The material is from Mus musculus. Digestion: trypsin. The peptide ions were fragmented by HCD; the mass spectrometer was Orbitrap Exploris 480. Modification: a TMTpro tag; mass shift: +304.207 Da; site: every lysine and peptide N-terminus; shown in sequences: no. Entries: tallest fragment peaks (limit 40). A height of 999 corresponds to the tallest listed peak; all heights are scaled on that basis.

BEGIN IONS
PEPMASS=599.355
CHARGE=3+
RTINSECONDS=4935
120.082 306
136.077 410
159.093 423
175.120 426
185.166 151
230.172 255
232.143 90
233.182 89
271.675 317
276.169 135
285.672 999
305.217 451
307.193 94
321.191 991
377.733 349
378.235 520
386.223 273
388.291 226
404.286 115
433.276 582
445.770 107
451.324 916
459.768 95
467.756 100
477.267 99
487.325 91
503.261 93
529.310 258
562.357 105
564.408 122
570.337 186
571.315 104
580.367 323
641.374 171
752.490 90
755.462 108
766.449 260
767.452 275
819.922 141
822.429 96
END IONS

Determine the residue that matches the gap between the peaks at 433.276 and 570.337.
They sit 137.061 apart, and that matches histidine (H) (residue mass 137.059).

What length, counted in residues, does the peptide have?
Length: 9 residues.

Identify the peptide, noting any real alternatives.
QHALYIWEK (confident)

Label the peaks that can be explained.
285.672 (b2^2) | 321.191 (b3^2) | 451.324 (y1) | 433.276 (b1) | 305.217 (tag ion) | 159.093 (W immonium) | 136.077 (Y immonium) | 377.733 (b4^2) | 580.367 (y2) | 766.449 (y3) | 570.337 (b2) | 641.374 (b3) | 562.357 (y2-H2O)

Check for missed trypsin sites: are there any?
Zero missed sites.

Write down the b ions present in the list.
b1, b2, b3 and b4.

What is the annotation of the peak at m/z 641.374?
The peak at m/z 641.374 is the ion b3, which here means the first 3 residues (QHA), charge 1+.

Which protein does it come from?
Retinoblastoma-binding protein 5 (Rbbp5, Q8BX09), residues 273 to 281.